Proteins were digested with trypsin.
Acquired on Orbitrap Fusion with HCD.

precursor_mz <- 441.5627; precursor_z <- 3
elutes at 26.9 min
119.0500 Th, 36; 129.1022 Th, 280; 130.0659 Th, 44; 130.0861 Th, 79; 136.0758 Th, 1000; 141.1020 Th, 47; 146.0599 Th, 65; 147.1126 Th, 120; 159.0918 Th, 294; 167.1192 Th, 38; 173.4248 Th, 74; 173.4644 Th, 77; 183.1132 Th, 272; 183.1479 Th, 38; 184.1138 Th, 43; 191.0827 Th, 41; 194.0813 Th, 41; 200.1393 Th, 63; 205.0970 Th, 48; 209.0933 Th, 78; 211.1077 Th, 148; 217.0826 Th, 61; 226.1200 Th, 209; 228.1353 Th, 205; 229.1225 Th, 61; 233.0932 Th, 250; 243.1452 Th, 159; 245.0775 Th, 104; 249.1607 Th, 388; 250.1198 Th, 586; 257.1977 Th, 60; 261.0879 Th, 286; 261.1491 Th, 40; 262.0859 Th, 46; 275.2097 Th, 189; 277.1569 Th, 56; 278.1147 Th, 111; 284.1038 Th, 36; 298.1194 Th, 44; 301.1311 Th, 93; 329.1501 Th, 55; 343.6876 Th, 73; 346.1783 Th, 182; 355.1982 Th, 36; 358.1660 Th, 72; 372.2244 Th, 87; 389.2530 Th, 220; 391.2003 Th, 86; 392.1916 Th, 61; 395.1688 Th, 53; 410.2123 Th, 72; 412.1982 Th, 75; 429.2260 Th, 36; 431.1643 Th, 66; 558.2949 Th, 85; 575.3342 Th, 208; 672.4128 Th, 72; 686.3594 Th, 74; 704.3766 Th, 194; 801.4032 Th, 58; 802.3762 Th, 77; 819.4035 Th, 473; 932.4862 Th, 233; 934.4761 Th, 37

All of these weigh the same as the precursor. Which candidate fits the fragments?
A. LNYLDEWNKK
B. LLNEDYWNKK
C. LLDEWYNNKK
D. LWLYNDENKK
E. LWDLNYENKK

A, which is LNYLDEWNKK.

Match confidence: 0.99
Interpreted peaks: 129.1022 = y(1)-H2O, 130.0861 = y(1)-NH3, 136.0758 = imm Y, 147.1126 = y(1), 159.0918 = imm W, 200.1393 = a(2), 211.1077 = b(2)-NH3, 217.0826 = DE-CO internal, 228.1353 = b(2), 243.1452 = NK internal, 245.0775 = DE internal, 249.1607 = YL-CO internal, 250.1198 = NY-CO internal, 257.1977 = y(2)-H2O, 275.2097 = y(2), 277.1569 = YL internal, 278.1147 = NY internal, 301.1311 = WN internal, 343.6876 = y(5)-H2O^2+, 358.1660 = LDE internal, 372.2244 = y(3)-NH3, 389.2530 = y(3), 391.2003 = b(3), 429.2260 = WNK internal, 575.3342 = y(4), 686.3594 = y(5)-H2O, 704.3766 = y(5), 802.3762 = y(6)-NH3, 819.4035 = y(6), 932.4862 = y(7)